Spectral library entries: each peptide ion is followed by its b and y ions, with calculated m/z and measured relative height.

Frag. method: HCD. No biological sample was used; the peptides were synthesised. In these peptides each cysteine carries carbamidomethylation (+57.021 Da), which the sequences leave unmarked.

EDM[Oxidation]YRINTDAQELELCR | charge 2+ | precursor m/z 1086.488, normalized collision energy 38
1018.499 [1000] <y8+>; 448.234 [356] <y3+>; 175.119 [322] <y1+>; 690.360 [299] <y5+>; 1348.616 [264] <y11+>; 890.936 [207] <y14++>; 1461.700 [161] <y12+>; 1133.526 [149] <y9+>; 1234.573 [138] <y10+>; 947.461 [126] <y7+>;
577.276 [115] <y4+>; 245.077 [103] <b2+>; 335.150 [80] <y2+>; 819.403 [80] <y6+>; 964.454 [80] <y15++>; 809.404 [46] <y13++>

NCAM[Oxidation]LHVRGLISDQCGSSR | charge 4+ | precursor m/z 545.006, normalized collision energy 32
406.204 [1000] <y4+>; 566.235 [660] <y5+>; 742.361 [280] <b13++>; 641.331 [170] <b11++>; 349.183 [150] <y3+>; 275.081 [140] <b2+>; 175.119 [130] <y1+>; 584.789 [110] <b10++>; 262.151 [100] <y2+>; 283.621 [90] <y5++>;
528.247 [90] <b9++>; 684.847 [80] <b12++>; 694.294 [70] <y6+>; 688.324 [40] <y18+++>; 717.860 [40] <y13++>; 806.390 [40] <b14++>; 842.931 [40] <y15++>; 346.118 [30] <b3+>; 499.737 [30] <b8++>; 634.981 [30] <y17+++>;
786.389 [30] <y14++>; 896.353 [30] <y8+>

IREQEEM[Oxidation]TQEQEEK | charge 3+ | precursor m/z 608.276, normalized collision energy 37
785.379 [1000] <b6+>; 656.336 [960] <b5+>; 527.294 [700] <b4+>; 662.299 [670] <y5+>; 276.155 [480] <y2+>; 147.113 [440] <y1+>; 891.405 [390] <y7+>; 533.257 [320] <y4+>; 790.358 [300] <y6+>; 270.192 [260] <b2+>;
405.198 [260] <y3+>; 399.235 [230] <b3+>; 932.414 [150] <b7+>; 393.193 [130] <b6++>; 517.235 [120] <b8++>; 774.336 [120] <b12++>; 328.672 [110] <b5++>; 264.150 [50] <b4++>; 466.711 [50] <b7++>; 1038.441 [50] <y8+>;
1033.462 [40] <b8+>; 395.682 [20] <y6++>; 645.785 [20] <b10++>; 1161.521 [20] <b9+>; 446.206 [10] <y7++>; 1290.563 [10] <b10+>

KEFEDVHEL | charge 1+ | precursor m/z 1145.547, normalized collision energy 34
398.203 [1000] <y3+>; 885.410 [760] <b7+>; 649.283 [580] <b5+>; 748.351 [580] <b6+>; 1014.453 [510] <b8+>; 497.272 [220] <y4+>; 534.256 [180] <b4+>; 888.410 [180] <y7+>; 612.299 [170] <y5+>; 741.341 [150] <y6+>;
258.145 [100] <b2+>; 405.213 [90] <b3+>; 1017.452 [50] <y8+>

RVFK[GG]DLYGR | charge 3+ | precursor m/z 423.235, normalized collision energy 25
395.204 [1000] <y3+>; 623.315 [390] <y5+>; 508.288 [340] <y4+>; 232.140 [230] <y2+>; 403.245 [200] <b3+>; 380.709 [120] <b5++>; 760.410 [100] <b5+>; 323.195 [90] <b4++>; 437.251 [80] <b6++>; 256.177 [70] <b2+>;
433.230 [70] <y6++>; 175.119 [50] <y1+>; 645.383 [50] <b4+>; 254.648 [30] <y4++>; 506.764 [30] <y7++>; 198.106 [20] <y3++>; 873.494 [20] <b6+>

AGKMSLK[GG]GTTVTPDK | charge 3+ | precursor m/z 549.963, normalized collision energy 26
818.425 [1000] <y8+>; 660.356 [590] <y6+>; 415.731 [570] <b7++>; 359.193 [550] <y3+>; 588.317 [430] <b6+>; 460.240 [400] <y4+>; 530.785 [400] <y9++>; 559.309 [350] <y5+>; 761.404 [290] <y7+>; 494.766 [250] <b9++>;
645.348 [170] <b12++>; 545.290 [160] <b10++>; 696.364 [140] <y12++>; 788.922 [140] <y14++>; 388.201 [130] <b4+>; 444.242 [130] <b8++>; 475.233 [120] <b5+>; 587.327 [110] <y10++>; 594.824 [110] <b11++>; 760.411 [110] <y13++>;
257.161 [100] <b3+>; 147.113 [90] <y1+>; 830.455 [90] <b7+>; 630.843 [80] <y11++>; 751.388 [70] <b14++>; 887.477 [70] <b8+>; 381.206 [50] <y7++>; 129.066 [40] <b2+>; 330.682 [40] <y6++>; 988.524 [30] <b9+>;
1060.563 [30] <y9+>; 262.140 [20] <y2+>; 1089.572 [10] <b10+>

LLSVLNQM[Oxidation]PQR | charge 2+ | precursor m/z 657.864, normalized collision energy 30
789.367 [1000] <y6+>; 1088.552 [980] <y9+>; 902.451 [950] <y7+>; 400.230 [730] <y3+>; 227.175 [670] <b2+>; 314.207 [380] <b3+>; 675.324 [330] <y5+>; 547.266 [320] <y4+>; 1001.520 [260] <y8+>; 451.729 [200] <y7++>;
413.276 [180] <b4+>; 175.119 [160] <y1+>; 501.263 [60] <y8++>; 544.779 [60] <y9++>; 395.187 [50] <y6++>; 1201.636 [40] <y10+>; 303.178 [30] <y2+>; 526.360 [30] <b5+>; 601.322 [30] <y10++>; 768.461 [30] <b7+>;
915.497 [30] <b8+>

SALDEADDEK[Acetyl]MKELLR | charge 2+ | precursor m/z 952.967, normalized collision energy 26
759.877 [1000] <y12++>; 1318.667 [990] <y10+>; 817.391 [950] <y13++>; 873.933 [920] <y14++>; 1389.704 [770] <y11+>; 1203.640 [740] <y9+>; 1088.613 [670] <y8+>; 530.330 [590] <y4+>; 695.356 [550] <y11++>; 175.119 [540] <y1+>;
272.160 [470] <b3+>; 401.287 [270] <y3+>; 658.425 [260] <y5+>; 959.571 [260] <y7+>; 702.294 [240] <b7+>; 159.076 [230] <b2+>; 602.324 [230] <y9++>; 789.465 [230] <y6+>; 387.187 [200] <b4+>; 1518.747 [190] <y12+>;
288.203 [180] <y2+>

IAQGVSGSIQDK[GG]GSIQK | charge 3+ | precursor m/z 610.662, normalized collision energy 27
759.400 [1000] <y14++>; 681.355 [760] <y12++>; 858.947 [600] <y16++>; 185.128 [390] <b2+>; 823.429 [370] <y15++>; 1017.532 [370] <y8+>; 889.474 [360] <y7+>; 532.309 [320] <y5+>; 637.839 [290] <y11++>; 730.889 [210] <y13++>;
774.447 [190] <y6+>; 313.187 [170] <b3+>; 1361.702 [160] <y12+>; 275.171 [140] <y2+>; 147.113 [120] <y1+>; 1130.616 [110] <y9+>; 565.812 [100] <y9++>; 1274.670 [90] <y11+>; 475.287 [80] <y4+>; 509.270 [80] <y8++>;
609.328 [70] <y10++>; 1217.648 [70] <y10+>; 370.208 [60] <b4+>; 388.255 [60] <y3+>; 700.362 [60] <b8+>; 387.727 [50] <y6++>; 445.241 [50] <y7++>; 469.277 [50] <b5+>; 721.865 [30] <b14++>; 1517.792 [30] <y14+>;
556.309 [10] <b6+>

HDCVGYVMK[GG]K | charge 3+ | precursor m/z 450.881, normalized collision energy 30
569.214 [1000] <b5+>; 520.291 [850] <y3+>; 732.277 [520] <b6+>; 389.251 [450] <y2+>; 619.360 [410] <y4+>; 413.124 [310] <b3+>; 512.192 [160] <b4+>; 253.093 [150] <b2+>; 782.423 [130] <y5+>; 831.345 [100] <b7+>;
285.110 [80] <b5++>; 839.444 [80] <y6+>; 147.113 [60] <y1+>; 310.183 [40] <y4++>; 256.600 [30] <b4++>